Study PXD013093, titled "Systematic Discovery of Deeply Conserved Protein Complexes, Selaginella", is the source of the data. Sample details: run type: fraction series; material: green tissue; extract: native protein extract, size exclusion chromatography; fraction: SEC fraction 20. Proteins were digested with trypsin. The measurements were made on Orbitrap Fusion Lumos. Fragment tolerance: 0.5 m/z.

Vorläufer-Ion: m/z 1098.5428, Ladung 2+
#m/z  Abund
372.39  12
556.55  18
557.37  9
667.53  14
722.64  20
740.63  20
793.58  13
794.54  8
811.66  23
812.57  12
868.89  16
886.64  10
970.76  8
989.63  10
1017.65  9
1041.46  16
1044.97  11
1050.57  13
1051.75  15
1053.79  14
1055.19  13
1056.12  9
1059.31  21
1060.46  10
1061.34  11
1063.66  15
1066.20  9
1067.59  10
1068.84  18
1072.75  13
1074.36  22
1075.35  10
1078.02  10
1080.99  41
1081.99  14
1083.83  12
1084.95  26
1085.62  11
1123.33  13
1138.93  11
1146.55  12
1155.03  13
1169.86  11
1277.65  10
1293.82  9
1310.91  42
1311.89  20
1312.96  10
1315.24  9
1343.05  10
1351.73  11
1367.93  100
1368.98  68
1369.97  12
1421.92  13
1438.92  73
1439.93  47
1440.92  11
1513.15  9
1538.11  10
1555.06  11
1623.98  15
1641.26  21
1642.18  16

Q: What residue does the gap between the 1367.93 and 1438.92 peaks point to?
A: The observed gap, 70.99, agrees with the residue mass of alanine (A), 71.04.

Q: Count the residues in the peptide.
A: Number of residues: 21.

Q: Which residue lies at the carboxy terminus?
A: Lysine (K)

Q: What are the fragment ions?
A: 372.39 is y(3), 556.55 is y(5), 970.76 is y(9), 1310.91 is y(12), 1367.93 is y(13), 1438.92 is y(14), 1538.11 is y(15), 886.64 is b(9), 667.53 is y(6)-NH3, 1293.82 is y(12)-NH3, 1421.92 is y(14)-NH3, 740.63 is b(7)-H2O, 811.66 is b(8)-H2O, 1623.98 is b(16)-NH3, 557.37 is y(5) isotope, 1311.89 is y(12) isotope, 1368.98 is y(13) isotope, 1439.93 is y(14) isotope

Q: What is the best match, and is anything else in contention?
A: TVEVETVAGPENGTQQPSPQK
Conf.: confident, 99%